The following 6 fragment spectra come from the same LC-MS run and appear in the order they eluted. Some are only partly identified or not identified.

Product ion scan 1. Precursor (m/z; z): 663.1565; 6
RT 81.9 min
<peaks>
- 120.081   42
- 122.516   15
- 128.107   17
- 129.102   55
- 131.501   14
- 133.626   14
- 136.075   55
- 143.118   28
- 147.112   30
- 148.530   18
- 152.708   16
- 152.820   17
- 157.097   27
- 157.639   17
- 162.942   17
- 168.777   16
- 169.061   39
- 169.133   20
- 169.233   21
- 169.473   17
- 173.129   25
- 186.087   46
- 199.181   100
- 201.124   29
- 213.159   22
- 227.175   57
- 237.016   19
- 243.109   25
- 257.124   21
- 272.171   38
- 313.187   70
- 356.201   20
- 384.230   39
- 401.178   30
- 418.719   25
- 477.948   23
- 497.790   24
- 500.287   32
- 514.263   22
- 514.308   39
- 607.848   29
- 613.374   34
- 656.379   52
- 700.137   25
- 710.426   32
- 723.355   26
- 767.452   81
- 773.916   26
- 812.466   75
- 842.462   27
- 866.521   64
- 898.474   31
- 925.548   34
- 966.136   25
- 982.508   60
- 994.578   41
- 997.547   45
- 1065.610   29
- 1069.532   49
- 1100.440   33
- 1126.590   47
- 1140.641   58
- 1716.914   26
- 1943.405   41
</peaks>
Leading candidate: IIFPSTSEVYGM[Oxidation]C[Carbamidomethyl]SDK[Acetyl]YFDEDHSNLIVGPVNKPR picked at isotope +1 (low); else IIFPSTSEVYGM[Oxidation]C[Carbamidomethyl]SDK[Acetyl]YFDEDHSN[Deamidated]LIVGPVNKPR (very low)
A deamidated peptide is hard to tell from a heavier isotope of the unmodified one.
Precursor neutral mass: 3972.895 Da (M+1 peak)
Assignments, taking the likeliest candidate:
- a2, 199.18
- y7, 767.45
- y8, 866.52
- b2, 227.18
- Imm-Y, 136.08
- Imm-F, 120.08
- y7^2, 384.23
- y4, 514.31
- y2, 272.17
- y5, 613.37
- y6, 710.43
- Imm-K(ac), 143.12

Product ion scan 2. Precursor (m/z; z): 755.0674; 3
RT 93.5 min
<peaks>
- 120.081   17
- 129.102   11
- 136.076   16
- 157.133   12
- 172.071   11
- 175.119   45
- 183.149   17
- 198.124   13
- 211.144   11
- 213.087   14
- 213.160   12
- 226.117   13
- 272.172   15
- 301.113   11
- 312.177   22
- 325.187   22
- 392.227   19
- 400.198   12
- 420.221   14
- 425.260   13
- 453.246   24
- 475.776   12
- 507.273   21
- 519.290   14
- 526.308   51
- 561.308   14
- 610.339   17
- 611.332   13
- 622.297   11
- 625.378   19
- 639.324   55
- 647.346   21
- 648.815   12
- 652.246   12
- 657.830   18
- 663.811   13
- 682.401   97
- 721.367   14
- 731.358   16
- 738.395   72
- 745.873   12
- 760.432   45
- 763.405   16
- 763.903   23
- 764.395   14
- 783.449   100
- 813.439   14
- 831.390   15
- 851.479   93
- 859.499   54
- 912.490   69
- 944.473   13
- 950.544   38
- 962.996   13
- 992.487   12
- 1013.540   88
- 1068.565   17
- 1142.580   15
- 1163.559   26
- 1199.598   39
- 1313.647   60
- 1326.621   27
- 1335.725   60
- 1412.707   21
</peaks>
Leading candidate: [Carbamidomethyl]-APLNWVLVNGETETGVTLHR (low)
Precursor neutral mass: 2262.180 Da
Assignments:
- y7, 783.45
- y6, 682.40
- b7, 851.48
- y9, 1013.54
- b6, 738.40
- y8, 912.49
- y12, 1313.65
- b5, 639.32
- y4, 526.31
- y1, 175.12
- y11, 1199.60
- b8, 950.54
- b4, 453.25
- y14^2 M+1, 763.90
- internal-PLN, 325.19
- y2, 312.18
- y9^2, 507.27
- y13, 1412.71
- y7^2, 392.23
- y5, 625.38
- internal-PLNWV, 610.34
- internal-PL-CO, 183.15
- y14^2, 763.41
- y10, 1142.58
- b6-NH3, 721.37
- a5, 611.33
- y17^2, 963.00
- a2, 198.12
- y3, 425.26
- b2, 226.12
- internal-NWV, 400.20
- y12-NH3^2, 648.82
- internal-VL, 213.16
- internal-NG, 172.07
- b5-NH3, 622.30
- internal-NGE, 301.11
- internal-PL, 211.14

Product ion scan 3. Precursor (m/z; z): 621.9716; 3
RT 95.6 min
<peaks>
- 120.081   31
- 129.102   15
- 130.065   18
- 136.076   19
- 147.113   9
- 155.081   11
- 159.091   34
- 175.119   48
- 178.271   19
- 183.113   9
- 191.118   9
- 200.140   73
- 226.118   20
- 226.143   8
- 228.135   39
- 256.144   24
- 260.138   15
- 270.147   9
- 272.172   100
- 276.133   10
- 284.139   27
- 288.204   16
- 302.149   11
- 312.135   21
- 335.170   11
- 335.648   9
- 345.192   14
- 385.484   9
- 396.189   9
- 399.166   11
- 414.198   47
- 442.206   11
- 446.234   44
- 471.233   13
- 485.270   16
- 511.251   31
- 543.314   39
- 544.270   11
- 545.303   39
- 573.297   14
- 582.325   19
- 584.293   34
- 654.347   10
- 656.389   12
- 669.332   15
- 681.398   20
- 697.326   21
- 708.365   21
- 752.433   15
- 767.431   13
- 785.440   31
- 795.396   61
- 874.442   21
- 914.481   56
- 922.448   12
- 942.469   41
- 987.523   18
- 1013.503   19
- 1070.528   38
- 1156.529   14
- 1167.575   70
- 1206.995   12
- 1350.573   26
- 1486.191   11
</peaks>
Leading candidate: [Carbamidomethyl]-AVADPWPGAFSYVGNQK (moderate)
Precursor neutral mass: 1862.893 Da
Assignments:
- a2, 200.14
- y11, 1167.58
- y7, 795.40
- b4, 414.20
- y4, 446.23
- y8, 942.47
- y5, 545.30
- b2, 228.14
- y10, 1070.53
- Imm-W, 159.09
- y11^2, 584.29
- b5, 511.25
- Imm-F, 120.08
- internal-PW, 284.14
- internal-PW-CO, 256.14
- y6, 708.37
- b6, 697.33
- internal-PGA, 226.12
- y9, 1013.50
- Imm-Y, 136.08
- y1-H2O, 129.10
- a6, 669.33
- b11, 1156.53
- b9, 922.45
- internal-PG, 155.08
- internal-DPW, 399.17
- internal-GAF, 276.13
- b4-H2O, 396.19
- y1, 147.11

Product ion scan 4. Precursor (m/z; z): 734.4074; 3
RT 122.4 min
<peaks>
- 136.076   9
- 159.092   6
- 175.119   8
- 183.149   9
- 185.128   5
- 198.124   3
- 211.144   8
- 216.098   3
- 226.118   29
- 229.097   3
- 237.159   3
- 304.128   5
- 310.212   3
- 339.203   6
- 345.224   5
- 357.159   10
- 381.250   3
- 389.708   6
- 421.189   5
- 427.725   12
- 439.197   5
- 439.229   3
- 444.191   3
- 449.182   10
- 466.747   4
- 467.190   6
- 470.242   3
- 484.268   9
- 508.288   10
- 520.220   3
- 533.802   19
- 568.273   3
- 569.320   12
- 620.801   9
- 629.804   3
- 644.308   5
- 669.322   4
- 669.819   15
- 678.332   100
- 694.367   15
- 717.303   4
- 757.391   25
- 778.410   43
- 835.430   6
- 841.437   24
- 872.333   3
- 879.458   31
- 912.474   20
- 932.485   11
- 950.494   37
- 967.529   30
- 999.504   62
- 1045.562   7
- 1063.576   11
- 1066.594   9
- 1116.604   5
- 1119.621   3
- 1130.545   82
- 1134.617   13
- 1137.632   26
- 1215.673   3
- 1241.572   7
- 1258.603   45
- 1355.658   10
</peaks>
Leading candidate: K[Acetyl]C[Carbamidomethyl]DVVLPLVAIATPIEYTR picked at isotope +1 (high); else [Acetyl]-KC[Carbamidomethyl]DVVLPLVAIATPIEYTR picked at isotope +1 (very low)
The peaks do not settle the modification site.
Monoisotopic mass: 2199.1973 Da | Intensity explained: 39% | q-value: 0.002 | Precursor neutral mass: 2200.200 Da (M+1 peak)
Assignments, taking the likeliest candidate:
- y6, 778.41
- y8, 950.49
- y7, 879.46
- b8, 967.53
- b10, 1137.63
- b6, 757.39
- b9^2, 533.80
- y10, 1134.62
- b7^2, 427.73
- b10^2, 569.32
- y9, 1063.58
- y8-H2O, 932.49
- Imm-Y, 136.08
- b9, 1066.59
- b8^2, 484.27
- y1, 175.12
- y9-H2O, 1045.56
- y6^2, 389.71
- y10-H2O, 1116.60
- b5, 644.31
- y8-H2O^2, 466.75
- y11-H2O, 1215.67
- b10-H2O, 1119.62
- internal-VLP, 310.21
- internal-PLVA, 381.25
- y3, 439.23
- y4, 568.27

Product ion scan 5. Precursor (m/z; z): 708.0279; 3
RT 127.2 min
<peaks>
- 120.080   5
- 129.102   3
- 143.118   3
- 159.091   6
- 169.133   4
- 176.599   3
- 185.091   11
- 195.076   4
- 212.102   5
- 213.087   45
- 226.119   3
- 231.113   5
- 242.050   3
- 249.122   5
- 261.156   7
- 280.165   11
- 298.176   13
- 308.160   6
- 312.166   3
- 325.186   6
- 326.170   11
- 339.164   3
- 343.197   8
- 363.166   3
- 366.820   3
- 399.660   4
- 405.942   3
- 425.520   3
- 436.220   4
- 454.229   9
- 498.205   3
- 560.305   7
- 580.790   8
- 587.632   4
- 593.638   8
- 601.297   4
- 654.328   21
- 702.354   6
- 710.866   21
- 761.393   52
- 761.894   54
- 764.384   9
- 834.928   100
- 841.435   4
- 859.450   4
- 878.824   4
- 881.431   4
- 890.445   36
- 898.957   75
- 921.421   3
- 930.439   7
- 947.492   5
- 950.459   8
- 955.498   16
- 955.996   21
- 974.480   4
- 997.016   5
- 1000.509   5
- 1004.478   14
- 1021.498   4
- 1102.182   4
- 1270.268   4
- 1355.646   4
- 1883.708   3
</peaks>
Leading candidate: [Delta:H(2)C(2)]-EGLQFTLFRPFNWMGPR (low)
Precursor neutral mass: 2121.062 Da
Assignments:
- y13^2, 834.93
- y14^2, 898.96
- y12^2 M+1, 761.89
- y12^2, 761.39
- b2, 213.09
- y14-NH3^2, 890.45
- y15^2 M+1, 956.00
- y10^2, 654.33
- y11^2, 710.87
- y15^2, 955.50
- y8, 1004.48
- a3, 298.18
- b3, 326.17
- a2, 185.09
- b4, 454.23
- y9^2, 580.79
- Imm-W, 159.09
- b6, 702.35
- b3-H2O, 308.16
- Imm-F, 120.08
- internal-FT, 249.12
- internal-FT-H2O, 231.11
- b2-H2O, 195.08
- b5, 601.30
- b4-H2O, 436.22
- b16^2, 974.48
- y3-NH3, 312.17

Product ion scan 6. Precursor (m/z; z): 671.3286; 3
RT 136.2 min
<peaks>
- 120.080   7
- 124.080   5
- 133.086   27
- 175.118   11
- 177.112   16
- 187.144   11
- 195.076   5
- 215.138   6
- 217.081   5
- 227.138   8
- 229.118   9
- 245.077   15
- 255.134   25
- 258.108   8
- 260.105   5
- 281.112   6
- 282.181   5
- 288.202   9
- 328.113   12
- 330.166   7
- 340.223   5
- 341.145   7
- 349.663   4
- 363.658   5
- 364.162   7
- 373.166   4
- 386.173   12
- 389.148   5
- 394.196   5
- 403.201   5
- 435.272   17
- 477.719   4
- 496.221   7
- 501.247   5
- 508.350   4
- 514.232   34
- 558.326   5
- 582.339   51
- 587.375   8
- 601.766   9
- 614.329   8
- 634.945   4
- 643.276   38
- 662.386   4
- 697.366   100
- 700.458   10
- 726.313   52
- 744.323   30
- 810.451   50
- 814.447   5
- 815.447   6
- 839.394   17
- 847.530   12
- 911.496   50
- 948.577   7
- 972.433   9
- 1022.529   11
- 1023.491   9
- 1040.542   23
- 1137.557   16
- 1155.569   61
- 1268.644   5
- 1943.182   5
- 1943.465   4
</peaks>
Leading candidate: [Delta:H(2)C(2)]-IDMQETIDETLDFFLR (high)
Monoisotopic mass: 2010.9608 Da | Intensity explained: 76% | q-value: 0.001 | Precursor neutral mass: 2010.964 Da
Assignments:
- y5, 697.37
- y9, 1155.57
- b6-H2O, 726.31
- y4, 582.34
- y7, 911.50
- y6, 810.45
- b5, 643.28
- b4, 514.23
- b6, 744.32
- b2, 255.13
- y8, 1040.54
- b7-H2O, 839.39
- y3, 435.27
- y9-H2O, 1137.56
- internal-DE, 245.08
- b3, 386.17
- internal-TI-CO, 187.14
- y1, 175.12
- y8-H2O, 1022.53
- y2, 288.20
- internal-ID, 229.12
- b8, 972.43
- internal-QE, 258.11
- a2, 227.14
- internal-TID, 330.17
- b4-H2O, 496.22
- Imm-F, 120.08
- internal-TI, 215.14
- y10, 1268.64
- internal-MQ, 260.11
- internal-DE-CO, 217.08
- internal-MQE, 389.15

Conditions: Enzyme used for proteolysis: trypsin. MS instrument: Orbitrap Fusion Lumos.